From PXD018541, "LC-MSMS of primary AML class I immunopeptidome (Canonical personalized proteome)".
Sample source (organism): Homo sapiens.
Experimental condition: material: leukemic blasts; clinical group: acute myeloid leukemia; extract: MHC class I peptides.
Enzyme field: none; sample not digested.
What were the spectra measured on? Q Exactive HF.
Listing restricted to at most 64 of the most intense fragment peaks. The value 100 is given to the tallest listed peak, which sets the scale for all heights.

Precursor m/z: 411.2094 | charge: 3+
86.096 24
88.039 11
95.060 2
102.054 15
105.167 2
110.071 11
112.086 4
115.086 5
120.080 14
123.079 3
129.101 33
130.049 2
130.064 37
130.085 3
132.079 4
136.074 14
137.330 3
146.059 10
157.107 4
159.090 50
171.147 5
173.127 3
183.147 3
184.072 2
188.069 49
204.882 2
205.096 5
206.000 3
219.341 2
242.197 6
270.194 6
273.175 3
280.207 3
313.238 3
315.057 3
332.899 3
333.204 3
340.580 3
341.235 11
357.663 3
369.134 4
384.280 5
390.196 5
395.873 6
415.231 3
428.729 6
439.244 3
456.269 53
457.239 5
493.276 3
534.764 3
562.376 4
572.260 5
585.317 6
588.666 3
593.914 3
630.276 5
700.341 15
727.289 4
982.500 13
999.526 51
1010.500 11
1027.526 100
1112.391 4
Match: RIADEDRGNW (99%)
Chemical formula: C51H78N18O18
Monoisotopic mass: 1230.5741 Da
Intensity explained: 54%
Cleavages seen: 8 of 9
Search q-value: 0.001
Source protein: Eukaryotic translation initiation factor 3 subunit A (EIF3A, Q14152)
Residues: 1000-1009
Order taken from the database: R1-I2
Peak assignments:
205.10	y1
270.19	b2
341.24	b3
456.27	b4
585.32	b5
700.34	b6
428.73	b7++
457.24	b8++
1027.53	b9
630.28	y5-NH3
439.24	b4-NH3
1010.50	b9-NH3
242.20	a2
313.24	a3
999.53	a9
86.10	Imm-L/I
88.04	Imm-D
159.09	Imm-W